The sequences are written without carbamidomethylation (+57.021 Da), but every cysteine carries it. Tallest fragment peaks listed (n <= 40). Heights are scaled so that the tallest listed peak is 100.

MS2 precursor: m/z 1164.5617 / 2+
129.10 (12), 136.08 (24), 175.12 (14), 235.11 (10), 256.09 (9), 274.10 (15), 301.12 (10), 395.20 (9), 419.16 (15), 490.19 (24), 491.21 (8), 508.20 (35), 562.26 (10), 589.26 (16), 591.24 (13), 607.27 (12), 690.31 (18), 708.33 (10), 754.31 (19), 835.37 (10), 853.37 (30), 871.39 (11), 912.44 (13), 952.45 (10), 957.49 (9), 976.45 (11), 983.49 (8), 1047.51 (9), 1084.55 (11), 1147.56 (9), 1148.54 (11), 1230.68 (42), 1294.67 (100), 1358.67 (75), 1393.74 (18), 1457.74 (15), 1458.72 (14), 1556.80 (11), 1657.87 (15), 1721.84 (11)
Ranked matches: {"DGTYAVTYVPLTAGM[Oxidation]YTLTM[Oxidation]K": "90%"}
Monoisotopic mass: 2327.1065 Da
Precursor mass error: +1.0 ppm
Explained intensity: 72%
Bond coverage: 9 of 20
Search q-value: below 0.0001
Precursor neutral mass: 2327.109 Da
Peak labels: y1-H2O at 129.10; immonium Y at 136.08; internal YA at 235.11; b3-H2O at 256.09; b3 at 274.10; y3 at 395.20; b4-H2O at 419.16; b5-H2O at 490.19; b5 at 508.20; b6-H2O at 589.26; b6 at 607.27; b7-H2O at 690.31; b7 at 708.33; b8-H2O at 853.37; b8 at 871.39; b9-H2O at 952.45; y8 at 976.45; y9-CH4SO at 983.49; y10 at 1148.54; y12-CH4SO at 1294.67; y12 at 1358.67; y13-CH4SO at 1393.74; y13 at 1457.74; y14-CH4SO at 1556.80; y15 at 1721.84

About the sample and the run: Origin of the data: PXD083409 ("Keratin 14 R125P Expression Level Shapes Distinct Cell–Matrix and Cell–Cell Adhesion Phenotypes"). The sample under study is from Homo sapiens. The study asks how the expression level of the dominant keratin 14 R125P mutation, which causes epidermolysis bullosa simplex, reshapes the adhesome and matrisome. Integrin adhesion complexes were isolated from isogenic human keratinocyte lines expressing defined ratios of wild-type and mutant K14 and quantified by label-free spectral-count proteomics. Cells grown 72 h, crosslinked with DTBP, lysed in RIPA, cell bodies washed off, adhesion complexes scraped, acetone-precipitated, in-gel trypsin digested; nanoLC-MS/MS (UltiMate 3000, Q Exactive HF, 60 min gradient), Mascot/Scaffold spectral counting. Sample conditions: material: integrin adhesion complexes from keratinocytes; time: 72 h culture; extract: DTBP-crosslinked integrin adhesion complex isolation, in-gel trypsin digestion. Proteins were digested with trypsin. For these measurements the instrument was Q Exactive HF.